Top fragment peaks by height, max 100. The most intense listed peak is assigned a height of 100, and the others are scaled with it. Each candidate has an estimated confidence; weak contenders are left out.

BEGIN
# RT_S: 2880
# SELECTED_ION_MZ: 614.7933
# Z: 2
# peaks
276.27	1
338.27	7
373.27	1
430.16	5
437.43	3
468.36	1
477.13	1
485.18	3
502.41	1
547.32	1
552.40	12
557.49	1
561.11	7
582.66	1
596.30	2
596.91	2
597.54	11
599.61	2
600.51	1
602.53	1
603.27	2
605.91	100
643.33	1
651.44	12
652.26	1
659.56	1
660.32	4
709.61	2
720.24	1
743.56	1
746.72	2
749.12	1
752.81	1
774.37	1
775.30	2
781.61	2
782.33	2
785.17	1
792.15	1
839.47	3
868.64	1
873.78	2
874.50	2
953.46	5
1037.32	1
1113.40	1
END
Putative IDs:
- QFNGMVDVYR, 0.99
PTMs: none; Elemental formula: C54H81N15O16S; Theoretical neutral mass: 1227.5706 Da; Error: +1.1 ppm; Share of listed intensity explained: 70%; Bonds covered: 7 of 9; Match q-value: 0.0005; Neutral mass: 1227.572 Da
Peaks accounted for: 338.27 = y(2), 437.43 = y(3), 552.40 = y(4), 651.44 = y(5), 782.33 = y(6), 839.47 = y(7), 953.46 = y(8), 430.16 = b(4)-NH3, 660.32 = b(6)-NH3, 605.91 = parent-H2O^2, 652.26 = y(5)+i

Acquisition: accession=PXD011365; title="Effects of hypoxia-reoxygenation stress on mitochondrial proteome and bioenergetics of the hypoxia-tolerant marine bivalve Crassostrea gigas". Species of origin: Magallana gigas. The protease here was trypsin. For these spectra the fragmentation method was CID. The fragment scans are low resolution (about ±0.5 m/z).